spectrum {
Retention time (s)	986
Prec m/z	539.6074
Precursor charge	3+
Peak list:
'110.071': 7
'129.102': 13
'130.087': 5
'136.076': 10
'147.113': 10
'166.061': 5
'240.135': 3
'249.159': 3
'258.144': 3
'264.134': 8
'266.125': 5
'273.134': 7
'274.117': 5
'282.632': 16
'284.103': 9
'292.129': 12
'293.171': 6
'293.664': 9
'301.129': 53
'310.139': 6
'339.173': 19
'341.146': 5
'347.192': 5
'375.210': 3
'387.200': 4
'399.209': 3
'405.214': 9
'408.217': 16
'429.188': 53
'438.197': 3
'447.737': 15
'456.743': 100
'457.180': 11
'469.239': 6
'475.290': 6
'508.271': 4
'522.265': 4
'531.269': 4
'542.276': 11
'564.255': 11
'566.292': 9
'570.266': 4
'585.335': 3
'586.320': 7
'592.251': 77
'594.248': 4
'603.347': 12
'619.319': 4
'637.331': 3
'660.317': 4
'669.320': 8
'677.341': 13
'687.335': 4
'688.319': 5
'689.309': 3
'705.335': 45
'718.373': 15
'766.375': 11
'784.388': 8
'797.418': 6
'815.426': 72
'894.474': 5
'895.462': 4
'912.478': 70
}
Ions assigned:
imm(H): 110.071
y1-H2O: 129.102
y1-NH3: 130.087
imm(Y): 136.076
y1: 147.113
y2-H2O: 258.144
int(QY-CO): 264.134
int(HQ): 266.125
a2: 273.134
int(QY): 292.129
y5-H2O++: 293.171
y5-NH3++: 293.664
b2: 301.129
int(PPD): 310.139
int(PDQ): 341.146
y3: 347.192
y7-H2O++: 399.209
int(QYI): 405.214
y7++: 408.217
b3: 429.188
int(PPDQ): 438.197
y8-H2O++: 447.737
y8++: 456.743
int(PDQK): 469.239
y4: 475.290
int(HQYI): 542.276
a4: 564.255
int(PPDQK): 566.292
y5-H2O: 585.335
y5-NH3: 586.320
b4: 592.251
y5: 603.347
int(PPDQKA): 637.331
int(PDQKAE): 669.320
a5: 677.341
b5: 705.335
y6: 718.373
y7-H2O: 797.418
y7: 815.426
y8-H2O: 894.474
y8: 912.478
Candidate: YHQYIPPDQKAEK
Conf.: 99%
Elemental formula: C74H109N19O22; Calculated monoisotopic mass: 1615.7995 Da; Precursor mass error: +0.6 ppm; Intensity explained: 84%; Order not shown by the fragments: Y1-H2, A11-E12

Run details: Fragmentation was carried out by HCD. These are synthetic peptides, not a digest.